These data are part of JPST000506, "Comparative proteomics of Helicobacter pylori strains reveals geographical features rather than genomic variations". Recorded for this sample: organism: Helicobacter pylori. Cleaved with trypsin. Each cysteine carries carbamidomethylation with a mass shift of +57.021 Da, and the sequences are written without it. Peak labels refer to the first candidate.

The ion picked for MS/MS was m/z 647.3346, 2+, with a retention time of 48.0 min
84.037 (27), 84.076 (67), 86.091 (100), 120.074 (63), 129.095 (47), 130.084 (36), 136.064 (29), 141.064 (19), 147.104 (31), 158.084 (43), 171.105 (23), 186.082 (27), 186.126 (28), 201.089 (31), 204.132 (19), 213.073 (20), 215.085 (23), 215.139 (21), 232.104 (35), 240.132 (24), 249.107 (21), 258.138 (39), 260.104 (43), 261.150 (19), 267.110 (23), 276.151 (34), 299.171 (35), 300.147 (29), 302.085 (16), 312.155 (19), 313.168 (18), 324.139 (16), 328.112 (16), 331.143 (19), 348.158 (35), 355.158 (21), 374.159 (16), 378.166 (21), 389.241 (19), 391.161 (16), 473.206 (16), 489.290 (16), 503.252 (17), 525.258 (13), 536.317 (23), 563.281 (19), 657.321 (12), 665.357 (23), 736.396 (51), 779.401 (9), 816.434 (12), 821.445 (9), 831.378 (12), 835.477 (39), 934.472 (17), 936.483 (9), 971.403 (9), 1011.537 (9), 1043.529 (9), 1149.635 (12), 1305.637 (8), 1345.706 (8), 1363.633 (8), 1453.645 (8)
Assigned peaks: 276.151 [y2 +EK] | 389.241 [y3 +L] | 536.317 [y4 +F] | 665.357 [y5 +E] | 736.396 [y6 +A] | 835.477 [y7 +V] | 186.082 [b2 +NA] | 299.171 [b3 +L] | 130.084 [y1-NH3] | 258.138 [y2-H2O] | 331.143 [internal CVA] | 348.158 [internal AEF]
Peptide matches: {"NALCVAEFLEK": 0.99}
Modifications: only the fixed ones; Formula: C57H92N14O18S; Backbone bonds with an ion: 8 of 10; Precursor neutral mass: 1292.655 Da; Residues the ladder does not order: N1-A2, E10-K11